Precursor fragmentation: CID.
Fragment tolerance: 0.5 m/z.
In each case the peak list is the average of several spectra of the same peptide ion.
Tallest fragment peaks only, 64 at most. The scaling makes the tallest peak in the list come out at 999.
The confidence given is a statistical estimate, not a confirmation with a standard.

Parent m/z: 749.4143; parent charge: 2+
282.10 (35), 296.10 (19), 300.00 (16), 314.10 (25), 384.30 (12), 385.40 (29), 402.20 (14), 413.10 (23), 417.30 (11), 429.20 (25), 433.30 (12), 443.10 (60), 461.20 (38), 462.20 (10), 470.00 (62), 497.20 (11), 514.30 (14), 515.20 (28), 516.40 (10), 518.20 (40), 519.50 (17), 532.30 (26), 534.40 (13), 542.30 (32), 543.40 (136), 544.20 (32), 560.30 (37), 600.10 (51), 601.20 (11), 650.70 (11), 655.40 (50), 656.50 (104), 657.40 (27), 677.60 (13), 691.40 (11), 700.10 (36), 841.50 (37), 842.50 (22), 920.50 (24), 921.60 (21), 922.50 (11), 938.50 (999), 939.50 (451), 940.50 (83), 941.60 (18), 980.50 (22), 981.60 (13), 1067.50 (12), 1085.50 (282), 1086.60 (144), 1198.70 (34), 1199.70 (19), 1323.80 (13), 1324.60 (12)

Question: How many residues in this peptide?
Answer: The peptide has 12 residues.

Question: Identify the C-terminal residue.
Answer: Arginine, R.

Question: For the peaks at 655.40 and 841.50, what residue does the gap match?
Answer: Observed difference: 186.10. Matching residue: tryptophan (W). Residue mass: 186.08.

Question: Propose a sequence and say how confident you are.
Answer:
- VSLLFPWHTLER, confident, 99%

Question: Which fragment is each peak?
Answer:
  282.10 b3-18
  385.40 a4
  413.10 b4
  470.00 y7^2+
  518.20 y4
  532.30 a5
  542.30 b5-18
  543.40 y8^2+
  560.30 b5
  600.10 y9^2+
  655.40 y5
  656.50 y10^2+
  700.10 y11^2+
  841.50 y6
  842.50 y6 iso1
  920.50 y7-18
  938.50 y7
  939.50 y7 iso1
  980.50 b8
  981.60 b8 iso1
  1085.50 y8
  1086.60 y8 iso1
  1198.70 y9
  1199.70 y9 iso1

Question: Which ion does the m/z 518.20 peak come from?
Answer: m/z 518.20 is identified as y4, representing the last 4 residues (TLER), charge 1+.